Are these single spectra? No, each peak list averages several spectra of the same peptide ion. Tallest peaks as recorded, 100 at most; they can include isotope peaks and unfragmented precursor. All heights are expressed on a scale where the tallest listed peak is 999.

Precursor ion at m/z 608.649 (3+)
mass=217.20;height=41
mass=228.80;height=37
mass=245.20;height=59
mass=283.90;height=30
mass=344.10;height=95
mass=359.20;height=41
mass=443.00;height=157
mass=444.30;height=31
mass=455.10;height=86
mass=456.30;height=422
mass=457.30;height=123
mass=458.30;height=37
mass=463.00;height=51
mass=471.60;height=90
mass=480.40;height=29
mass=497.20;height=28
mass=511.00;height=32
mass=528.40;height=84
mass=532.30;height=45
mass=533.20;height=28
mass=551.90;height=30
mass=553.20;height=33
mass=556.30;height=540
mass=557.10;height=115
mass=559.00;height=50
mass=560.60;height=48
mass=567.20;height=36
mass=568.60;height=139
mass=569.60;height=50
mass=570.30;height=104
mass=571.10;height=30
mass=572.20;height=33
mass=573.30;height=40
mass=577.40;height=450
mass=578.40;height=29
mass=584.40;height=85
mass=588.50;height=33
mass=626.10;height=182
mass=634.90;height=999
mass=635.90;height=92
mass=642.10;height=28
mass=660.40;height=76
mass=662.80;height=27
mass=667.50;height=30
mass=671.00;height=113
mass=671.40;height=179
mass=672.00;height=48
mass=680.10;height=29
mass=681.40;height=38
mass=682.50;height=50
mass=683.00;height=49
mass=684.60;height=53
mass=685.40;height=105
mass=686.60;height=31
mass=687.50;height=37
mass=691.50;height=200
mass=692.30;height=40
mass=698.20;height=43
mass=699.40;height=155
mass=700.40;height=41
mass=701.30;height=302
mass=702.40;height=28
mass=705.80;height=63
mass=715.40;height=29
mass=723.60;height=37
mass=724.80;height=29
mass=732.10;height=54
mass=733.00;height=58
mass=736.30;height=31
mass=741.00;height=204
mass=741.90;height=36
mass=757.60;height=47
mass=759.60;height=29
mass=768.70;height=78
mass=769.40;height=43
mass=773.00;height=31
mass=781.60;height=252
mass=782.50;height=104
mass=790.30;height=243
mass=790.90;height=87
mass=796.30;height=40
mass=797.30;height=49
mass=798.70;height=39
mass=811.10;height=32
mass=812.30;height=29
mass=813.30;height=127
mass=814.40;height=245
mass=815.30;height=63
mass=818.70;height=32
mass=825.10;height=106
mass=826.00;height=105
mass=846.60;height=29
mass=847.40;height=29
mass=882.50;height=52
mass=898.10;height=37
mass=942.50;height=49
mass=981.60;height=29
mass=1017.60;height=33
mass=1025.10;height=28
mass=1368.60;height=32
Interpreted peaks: 359.20 is y3 +ALR | 456.30 is y4 +P | 584.40 is y5 +Q | 699.40 is y6 +D | 814.40 is y7 +D | 942.50 is y8 +Q | 471.60 is y8(2+) | 577.40 is y10(2+) +PN | 634.90 is y11(2+) +D | 691.50 is y12(2+) +I | 741.00 is y13(2+) +V | 790.30 is y14(2+) +V | 245.20 is b2 +ML | 344.10 is b3 +V | 556.30 is b5 +VI | 671.40 is b6 +D | 882.50 is b8 +PN | 1368.60 is b12 | 781.60 is y14-18(2+) | 217.20 is a2 | 528.40 is a5 or y9(2+) | 457.30 is y4 M+1 | 700.40 is y6 M+1 | 815.30 is y7 M+1
Best candidate: MLVVIDPNQDDQPALR
Confidence: 0.99
PTMs: none; Molecular formula: C78H130N22O26S; Theoretical neutral mass: 1822.9247 Da; Matched intensity: 53%; Species: Escherichia coli

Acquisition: Organism: Escherichia coli. Fragmentation = CID. Low-resolution MS/MS; allow 0.5 m/z on fragment masses.